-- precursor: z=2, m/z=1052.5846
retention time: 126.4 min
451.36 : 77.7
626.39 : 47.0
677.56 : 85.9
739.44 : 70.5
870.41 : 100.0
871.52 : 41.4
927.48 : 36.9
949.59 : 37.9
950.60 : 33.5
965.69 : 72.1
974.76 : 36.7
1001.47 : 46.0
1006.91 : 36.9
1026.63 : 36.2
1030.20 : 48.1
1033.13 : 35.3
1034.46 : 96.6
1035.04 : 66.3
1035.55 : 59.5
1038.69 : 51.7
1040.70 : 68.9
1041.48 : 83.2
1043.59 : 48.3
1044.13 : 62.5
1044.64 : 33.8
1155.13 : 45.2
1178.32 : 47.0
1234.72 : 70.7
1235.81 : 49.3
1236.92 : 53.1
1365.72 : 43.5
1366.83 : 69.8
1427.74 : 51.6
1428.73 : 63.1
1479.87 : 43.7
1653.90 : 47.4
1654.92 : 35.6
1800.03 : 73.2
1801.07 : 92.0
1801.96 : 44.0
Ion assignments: 451.36 is y1 +K[iTRAQ8plex] | 677.56 is y3 +LL | 1234.72 is y9 | 1365.72 is y10 +M | 626.39 is b3 +[iTRAQ8plex]-SAY | 739.44 is b4 +L | 870.41 is b5 +M | 927.48 is b6 +G | 1040.70 is b7 +L | 1427.74 is b11 | 1653.90 is b13 +LL | 1043.59 is precursor-H2O++ | 871.52 is b5 isotope | 1235.81 is y9 isotope | 1654.92 is b13 isotope
Best hit: [iTRAQ8plex]-SAYLMGLNSADLLK[iTRAQ8plex]
ID confidence: near certain, 99%
Could also be: -
Modified residues: an iTRAQ 8-plex tag on the N-terminus and an iTRAQ 8-plex tag on K14; Calculated mass: 2103.1859 Da; Precursor mass error: -14.9 ppm; Matched intensity: 39%; Cleavages seen: 7 of 13; Neutral mass: 2103.155 Da

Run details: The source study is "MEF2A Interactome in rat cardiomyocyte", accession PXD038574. The sample analysed here came from Rattus norvegicus. Affinity purification of Flag-tagged MEF2A from primary neonatal rat cardiomyocytes was used to define the MEF2A interactome. The sample: strain: Sprague Dawley; material: primary neonatal cardiomyocytes; treatment: anti-Flag immunoprecipitation; medium: DMEM/F12 with 10% fetal bovine serum; mixed conditions: 3 Flag-MEF2A transfected and 3 non-transfected control IPs. The proteins underwent trypsin digestion. Spectra were acquired by CID fragmentation; the instrument was Orbitrap Fusion. Expect fragment mass errors of up to 0.5 m/z.